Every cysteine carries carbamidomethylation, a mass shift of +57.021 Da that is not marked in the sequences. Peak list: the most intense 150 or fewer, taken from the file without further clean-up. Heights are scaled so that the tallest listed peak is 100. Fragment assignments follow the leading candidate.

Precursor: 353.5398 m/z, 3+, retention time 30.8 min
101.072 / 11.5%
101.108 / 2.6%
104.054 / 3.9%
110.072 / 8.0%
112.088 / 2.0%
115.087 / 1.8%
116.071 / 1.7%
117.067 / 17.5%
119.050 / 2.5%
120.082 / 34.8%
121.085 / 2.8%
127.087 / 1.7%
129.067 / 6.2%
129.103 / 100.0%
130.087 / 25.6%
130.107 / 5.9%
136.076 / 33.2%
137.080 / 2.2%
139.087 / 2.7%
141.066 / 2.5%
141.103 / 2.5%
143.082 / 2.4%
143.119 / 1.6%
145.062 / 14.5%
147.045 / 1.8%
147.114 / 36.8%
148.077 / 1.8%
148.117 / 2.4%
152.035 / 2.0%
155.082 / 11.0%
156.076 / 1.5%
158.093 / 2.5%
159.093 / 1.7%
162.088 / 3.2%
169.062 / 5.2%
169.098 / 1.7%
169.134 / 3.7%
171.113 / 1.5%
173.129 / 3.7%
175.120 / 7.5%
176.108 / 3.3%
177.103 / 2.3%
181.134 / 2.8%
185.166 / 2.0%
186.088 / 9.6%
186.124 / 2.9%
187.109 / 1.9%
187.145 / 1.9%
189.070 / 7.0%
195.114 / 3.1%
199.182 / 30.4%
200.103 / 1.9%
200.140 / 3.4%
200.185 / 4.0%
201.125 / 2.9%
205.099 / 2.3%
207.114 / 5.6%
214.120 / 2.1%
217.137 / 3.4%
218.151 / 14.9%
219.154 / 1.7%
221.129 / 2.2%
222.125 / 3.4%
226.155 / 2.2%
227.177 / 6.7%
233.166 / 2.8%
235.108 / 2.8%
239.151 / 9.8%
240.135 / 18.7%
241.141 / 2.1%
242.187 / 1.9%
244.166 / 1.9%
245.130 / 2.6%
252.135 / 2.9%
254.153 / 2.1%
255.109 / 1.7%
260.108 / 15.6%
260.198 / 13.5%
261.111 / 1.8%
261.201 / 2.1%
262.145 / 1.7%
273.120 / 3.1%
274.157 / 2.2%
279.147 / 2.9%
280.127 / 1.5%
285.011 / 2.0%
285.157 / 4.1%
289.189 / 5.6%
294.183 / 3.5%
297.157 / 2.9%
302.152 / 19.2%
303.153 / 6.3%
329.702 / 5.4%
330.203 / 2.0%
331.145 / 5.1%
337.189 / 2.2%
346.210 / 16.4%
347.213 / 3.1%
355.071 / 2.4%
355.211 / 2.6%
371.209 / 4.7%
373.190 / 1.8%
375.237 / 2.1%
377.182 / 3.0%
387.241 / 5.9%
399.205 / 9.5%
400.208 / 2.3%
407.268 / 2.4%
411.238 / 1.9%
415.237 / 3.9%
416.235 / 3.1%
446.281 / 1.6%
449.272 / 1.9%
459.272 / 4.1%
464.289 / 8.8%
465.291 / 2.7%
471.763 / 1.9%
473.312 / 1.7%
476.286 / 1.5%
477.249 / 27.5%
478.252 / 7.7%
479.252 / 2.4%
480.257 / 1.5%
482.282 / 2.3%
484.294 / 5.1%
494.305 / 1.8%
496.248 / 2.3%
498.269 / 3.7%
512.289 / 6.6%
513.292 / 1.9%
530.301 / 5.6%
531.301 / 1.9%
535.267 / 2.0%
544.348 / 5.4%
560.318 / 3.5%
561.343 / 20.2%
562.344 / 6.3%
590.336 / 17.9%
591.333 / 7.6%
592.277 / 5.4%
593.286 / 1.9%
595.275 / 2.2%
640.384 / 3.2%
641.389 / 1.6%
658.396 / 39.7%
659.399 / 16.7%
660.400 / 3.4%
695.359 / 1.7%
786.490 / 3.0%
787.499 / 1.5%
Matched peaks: y1 = 147.114, y2 = 260.198, y3 = 407.268, y4 = 464.289, y5 = 561.343, y6 = 658.396, y6++ = 329.702, y7 = 786.490, b2 = 145.062, b3 = 273.120, b5 = 498.269, y1-H2O = 129.103, y1-NH3 = 130.087, y2-H2O = 242.187, y4-H2O = 446.281, b3-H2O = 255.109, a2 = 117.067, PPG internal = 252.135, PGF internal = 302.152, PPGF internal = 399.205, GQKP internal = 411.238, PPGFI internal = 512.289, imm Q = 101.072, imm K = 101.108, imm F = 120.082, imm F isotope = 121.085, y1-H2O isotope = 130.107, y1 isotope = 148.117, y2 isotope = 261.201, PGF internal isotope = 303.153, y6++ isotope = 330.203, PPGF internal isotope = 400.208, y4 isotope = 465.291, PPGFI internal isotope = 513.292, y5 isotope = 562.344, y6 isotope = 659.399, y6 2nd isotope = 660.400, y7 isotope = 787.499
Top candidate: SGQKPPGFIK
P(correct): 0.99
Calculated monoisotopic mass: 1057.5920 Da
Bonds covered: 8 of 9
Source protein: Mitochondrial thiamine pyrophosphate carrier 1 (SFC1, A0A1D8PNY6)
Neutral mass: 1057.598 Da
Order not shown by the fragments: S1-G2
Likely also present: ILMGAAK (2+, m/z 352.21): y2 = 218.151, b2 = 227.177, y3 = 289.189, y4 = 346.210, b4 = 415.237, y5 = 477.249, y6 = 590.336

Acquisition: Sample species: Candida albicans. Conditions of this sample: material: isolated mitochondria; extract: FASP trypsin digest. Peptides were produced with trypsin as the protease. Fragmentation: HCD; instrument: LTQ Orbitrap Elite.